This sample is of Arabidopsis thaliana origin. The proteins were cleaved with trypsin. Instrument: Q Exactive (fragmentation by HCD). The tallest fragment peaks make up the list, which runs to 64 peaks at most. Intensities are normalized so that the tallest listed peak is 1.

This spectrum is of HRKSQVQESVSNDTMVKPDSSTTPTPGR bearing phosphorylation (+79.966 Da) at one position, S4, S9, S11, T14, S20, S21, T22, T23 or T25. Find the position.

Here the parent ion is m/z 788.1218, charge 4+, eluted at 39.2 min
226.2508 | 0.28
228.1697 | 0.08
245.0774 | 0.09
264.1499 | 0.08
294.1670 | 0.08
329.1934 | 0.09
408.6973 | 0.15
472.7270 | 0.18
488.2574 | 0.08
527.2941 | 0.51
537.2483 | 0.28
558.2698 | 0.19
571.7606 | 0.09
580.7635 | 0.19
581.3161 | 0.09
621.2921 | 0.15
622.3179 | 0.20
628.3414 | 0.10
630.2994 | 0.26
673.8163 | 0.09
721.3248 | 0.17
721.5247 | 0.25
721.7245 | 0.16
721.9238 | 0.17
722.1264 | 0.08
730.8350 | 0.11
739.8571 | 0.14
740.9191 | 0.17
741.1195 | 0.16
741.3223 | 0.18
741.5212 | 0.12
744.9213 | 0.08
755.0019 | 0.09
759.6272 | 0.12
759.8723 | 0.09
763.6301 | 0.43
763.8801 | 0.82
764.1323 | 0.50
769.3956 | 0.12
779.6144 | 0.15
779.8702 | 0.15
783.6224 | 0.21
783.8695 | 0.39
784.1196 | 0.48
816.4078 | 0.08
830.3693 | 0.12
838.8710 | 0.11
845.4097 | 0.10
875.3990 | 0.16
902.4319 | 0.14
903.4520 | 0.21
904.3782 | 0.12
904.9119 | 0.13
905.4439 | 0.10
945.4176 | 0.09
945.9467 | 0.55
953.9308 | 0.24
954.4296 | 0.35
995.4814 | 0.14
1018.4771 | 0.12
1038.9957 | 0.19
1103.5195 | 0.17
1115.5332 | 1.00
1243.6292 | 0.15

The site is S4, and the peptide is written HRKS[Phospho]QVQESVSNDTMVKPDSSTTPTPGR. Take b7²⁺ at 472.7270, b8²⁺ at 537.2483 and y20²⁺ at 1038.9957: this evidence fits S4 and not S9. Checked against b8²⁺ at 537.2483, b10²⁺ at 630.2994 and y18²⁺ at 945.9467: S4 fits, no fit for S11. b8²⁺ at 537.2483, b10²⁺ at 630.2994 and y18²⁺ at 945.9467 will fit S4 but will not fit T14.

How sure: near certain
Annotation: 228.1697 is internal VK; 264.1499 is y5²⁺; 294.1670 is b2; 329.1934 is y3; 408.6973 is b6²⁺; 472.7270 is b7²⁺; 488.2574 is b8-H3PO4²⁺; 527.2941 is y5; 537.2483 is b8²⁺; 558.2698 is y11²⁺; 571.7606 is b9-H2O²⁺; 580.7635 is b9²⁺; 581.3161 is b10-H3PO4²⁺; 621.2921 is b10-H2O²⁺; 622.3179 is y12²⁺; 628.3414 is y6; 630.2994 is b10²⁺; 673.8163 is b11²⁺; 730.8350 is b12²⁺; 763.6301 is prec-H3PO4⁴⁺; 763.8801 is prec-H3PO4⁴⁺ 13C; 764.1323 is prec-H3PO4⁴⁺ 13C2; 783.6224 is prec-H2O⁴⁺; 783.8695 is prec-NH3⁴⁺; 784.1196 is prec-NH3⁴⁺ 13C; 838.8710 is b14²⁺; 845.4097 is y16²⁺; 902.4319 is y17²⁺; 903.4520 is y9; 945.4176 is b16-NH3²⁺; 945.9467 is y18²⁺; 953.9308 is b16²⁺; 954.4296 is b16²⁺ 13C; 995.4814 is y19²⁺; 1018.4771 is y10; 1038.9957 is y20²⁺; 1103.5195 is y21²⁺; 1115.5332 is y11; 1243.6292 is y12